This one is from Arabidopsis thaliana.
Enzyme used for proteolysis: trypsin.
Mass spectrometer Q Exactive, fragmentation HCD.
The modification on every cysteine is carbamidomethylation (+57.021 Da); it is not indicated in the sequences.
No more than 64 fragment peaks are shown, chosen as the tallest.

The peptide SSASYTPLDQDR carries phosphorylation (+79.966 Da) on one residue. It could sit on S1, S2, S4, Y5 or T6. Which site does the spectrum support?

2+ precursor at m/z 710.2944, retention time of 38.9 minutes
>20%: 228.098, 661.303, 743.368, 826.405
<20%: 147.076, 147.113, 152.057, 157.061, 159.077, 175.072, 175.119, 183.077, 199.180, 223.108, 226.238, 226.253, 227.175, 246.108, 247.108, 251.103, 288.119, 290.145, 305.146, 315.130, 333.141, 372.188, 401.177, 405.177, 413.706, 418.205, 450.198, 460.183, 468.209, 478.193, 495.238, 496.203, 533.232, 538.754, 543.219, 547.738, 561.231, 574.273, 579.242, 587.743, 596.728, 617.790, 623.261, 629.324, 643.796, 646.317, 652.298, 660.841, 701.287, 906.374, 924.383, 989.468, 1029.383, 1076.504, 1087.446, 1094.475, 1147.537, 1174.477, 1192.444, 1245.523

Ion evidence (b5 at 496.203 and y7 at 924.383) fits T6, not Y5. A modification at T6 accounts for b4 at 333.141, y7 at 924.383 and y8 at 1087.446, whereas one at S4 does not. y7 at 924.383, y8 at 1087.446 and y9 at 1174.477 will fit T6 but will not fit S2. It sits on T6: SSASYT(+79.97)PLDQDR.

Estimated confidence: 0.99
Labelled peaks:
y1 175.12
y2 290.15
y3 418.21
y4 533.23
y5 646.32
y6 743.37
y6++ 372.19
y7 924.38
y8 1087.45
y9 1174.48
y9++ 587.74
y10 1245.52
y10++ 623.26
b2 175.07
b3 246.11
b4 333.14
b5 496.20
y3-NH3 401.18
y7-H3PO4 826.41
y7-H2O 906.37
y7-H3PO4++ 413.71
y8-H3PO4 989.47
y8-H3PO4++ 495.24
y9-H3PO4 1076.50
y9-H3PO4++ 538.75
y10-H3PO4 1147.54
y10-H3PO4++ 574.27
y11-H3PO4++ 617.79
b2-H2O 157.06
b3-H2O 228.10
b4-H2O 315.13
b5-H2O 478.19
b6-H3PO4 579.24
a2 147.08
a4 305.15
a5 468.21
parent-H3PO4++ 661.30
parent-H2O++ 701.29
int. SA 159.08
int. SY-CO 223.11
int. SY 251.10